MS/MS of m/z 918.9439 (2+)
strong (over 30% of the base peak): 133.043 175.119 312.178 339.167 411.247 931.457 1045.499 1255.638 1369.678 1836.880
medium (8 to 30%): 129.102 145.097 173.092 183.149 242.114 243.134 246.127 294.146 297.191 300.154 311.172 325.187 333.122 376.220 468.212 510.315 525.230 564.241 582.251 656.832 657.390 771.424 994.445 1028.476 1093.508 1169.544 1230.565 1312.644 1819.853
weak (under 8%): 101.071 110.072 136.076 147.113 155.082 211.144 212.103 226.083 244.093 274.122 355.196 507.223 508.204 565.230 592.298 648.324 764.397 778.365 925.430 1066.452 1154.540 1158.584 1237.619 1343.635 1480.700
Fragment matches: 101.071 -> imm Q, 110.072 -> imm H, 133.043 -> imm C(cam), 155.082 -> internal-GP, 175.119 -> y1, 183.149 -> internal-PI-CO, 211.144 -> internal-PI, 212.103 -> internal-GGP, 226.083 -> b2, 243.134 -> internal-LE, 244.093 -> internal-EGG, 300.154 -> internal-LEG, 311.172 -> a3, 312.178 -> y2, 325.187 -> internal-PIN, 339.167 -> b3, 411.247 -> y3, 468.212 -> b4, 507.223 -> b5-H2O, 508.204 -> b5-NH3, 510.315 -> y4, 525.230 -> b5, 564.241 -> b6-H2O, 565.230 -> b6-NH3, 582.251 -> b6, 648.324 -> y11-NH3++, 656.832 -> y11++, 771.424 -> y6, 931.457 -> y7, 1028.476 -> y8-NH3, 1045.499 -> y8, 1158.584 -> y9, 1255.638 -> y10, 1369.678 -> y12, 1480.700 -> y13-H2O, 1836.880 -> precursor
Possible peptides: {"(-17.03)-QNLEGGPINC(+57.02)NFVVHR": "99%"}
Elemental formula: C79H121N25O24S; Precursor mass error: -0.2 ppm; Matched intensity: 77%; Bonds covered: 13 of 15; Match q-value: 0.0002; Protein match: C2 domain-containing protein (Tb07.28B13.500, Q57WH0); Residues: 271-286; Species: Trypanosoma brucei; Residues the ladder does not order: Q1-N2, N11-F12

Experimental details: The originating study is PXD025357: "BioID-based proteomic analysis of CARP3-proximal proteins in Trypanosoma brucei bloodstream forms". The specimen is from Trypanosoma brucei. Proteins were proteolysed with trypsin. The instrument in this experiment was Q Exactive. Multiply charged fragments may be listed at their singly charged m/z, since the data were charge-deconvoluted.